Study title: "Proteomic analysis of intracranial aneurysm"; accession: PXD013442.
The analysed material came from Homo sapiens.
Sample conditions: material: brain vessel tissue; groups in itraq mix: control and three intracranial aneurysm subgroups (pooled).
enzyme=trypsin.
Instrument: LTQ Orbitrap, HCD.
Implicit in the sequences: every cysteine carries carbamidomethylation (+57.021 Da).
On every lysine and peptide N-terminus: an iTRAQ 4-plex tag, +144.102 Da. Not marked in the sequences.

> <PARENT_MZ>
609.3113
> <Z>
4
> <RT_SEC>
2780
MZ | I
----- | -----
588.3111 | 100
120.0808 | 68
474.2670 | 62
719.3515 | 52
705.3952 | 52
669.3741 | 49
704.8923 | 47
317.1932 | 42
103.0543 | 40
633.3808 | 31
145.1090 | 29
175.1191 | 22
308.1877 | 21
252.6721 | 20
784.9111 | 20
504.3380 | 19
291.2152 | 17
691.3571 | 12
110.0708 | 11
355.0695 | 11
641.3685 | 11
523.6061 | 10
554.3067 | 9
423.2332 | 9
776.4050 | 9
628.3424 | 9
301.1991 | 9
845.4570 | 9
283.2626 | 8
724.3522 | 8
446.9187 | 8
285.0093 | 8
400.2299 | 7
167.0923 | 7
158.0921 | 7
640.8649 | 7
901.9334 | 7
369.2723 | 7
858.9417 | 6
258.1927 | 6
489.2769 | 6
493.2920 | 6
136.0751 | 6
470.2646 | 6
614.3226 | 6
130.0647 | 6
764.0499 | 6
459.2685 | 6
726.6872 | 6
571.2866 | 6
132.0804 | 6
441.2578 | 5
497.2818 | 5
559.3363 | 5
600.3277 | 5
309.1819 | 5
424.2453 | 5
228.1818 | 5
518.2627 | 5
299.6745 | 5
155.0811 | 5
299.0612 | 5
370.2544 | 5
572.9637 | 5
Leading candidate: ITDNMFCAGYKPDEGKR (confident)
Formula: C97[13C]9H168N27[15N]3O31S2
Precursor mass error: +0.6 ppm
Explained intensity: 74%
Cleavages seen: 13 of 16
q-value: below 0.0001
Organism: Homo sapiens
Precursor neutral mass: 2433.216 Da
Residues the ladder does not order: T2-D3, P12-D13, G15-K16
Assigned peaks:
120.0808	imm F
136.0751	imm Y
145.1090	cleaved tag
158.0921	y1-17
175.1191	y1
252.6721	y3^2
258.1927	b1
308.1877	y4-18^2
317.1932	y4^2
370.2544	internal KP
423.2332	y6^2
441.2578	internal EGK-18
459.2685	internal EGK
470.2646	y10^3
474.2670	b3
493.2920	internal GYK
504.3380	y3
523.6061	y11^3
559.3363	y7^2
571.2866	b4-17
588.3111	b4
614.3226	internal KPDE
633.3808	y4
640.8649	y8^2
641.3685	y8^2+i
669.3741	y9^2
691.3571	a5
704.8923	y10^2
705.3952	y10^2+i
719.3515	b5
784.9111	y11^2
845.4570	y6